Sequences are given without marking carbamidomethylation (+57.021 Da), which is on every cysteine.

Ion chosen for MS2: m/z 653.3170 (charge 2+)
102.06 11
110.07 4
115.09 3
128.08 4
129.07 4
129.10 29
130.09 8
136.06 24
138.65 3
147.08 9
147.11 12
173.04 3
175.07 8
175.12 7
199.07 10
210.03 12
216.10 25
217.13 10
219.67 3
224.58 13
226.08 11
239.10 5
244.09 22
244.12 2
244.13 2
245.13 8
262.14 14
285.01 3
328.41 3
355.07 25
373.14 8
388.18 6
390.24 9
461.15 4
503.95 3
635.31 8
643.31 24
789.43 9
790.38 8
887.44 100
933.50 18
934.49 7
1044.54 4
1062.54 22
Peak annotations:
* 147.11 = y1+
* 262.14 = y2+
* 390.24 = y3+
* 933.50 = y9+
* 1062.54 = y10+
* 244.09 = b2+
* 373.14 = b3+
* 129.10 = y1-H2O+
* 130.09 = y1-NH3+
* 244.13 = y2-H2O+
* 1044.54 = y10-H2O+
* 226.08 = b2-H2O+
* 216.10 = a2+
* 102.06 = immonium E
Best hit: NEEGSTNALKDK
How sure: 0.99
Theoretical neutral mass: 1304.6208 Da
Bonds covered: 5 of 11
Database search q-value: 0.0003
Protein: Nucleolar protein 13 (NOP13, P53883)
Position in protein: 289-300
Stretches of unproven order: N1-E2, G4-L9

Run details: The study covers Chlamydomonas reinhardtii and Saccharomyces cerevisiae. Sample details: material: cell lysate; medium: full medium with 2% glucose; extract: GFP-Trap co-immunoprecipitation, on-bead tryptic digest. Enzymatic digestion was performed using trypsin. Source instrument: Q Exactive HF. Where isotope peaks gave a fragment's charge, it was converted to its singly charged m/z.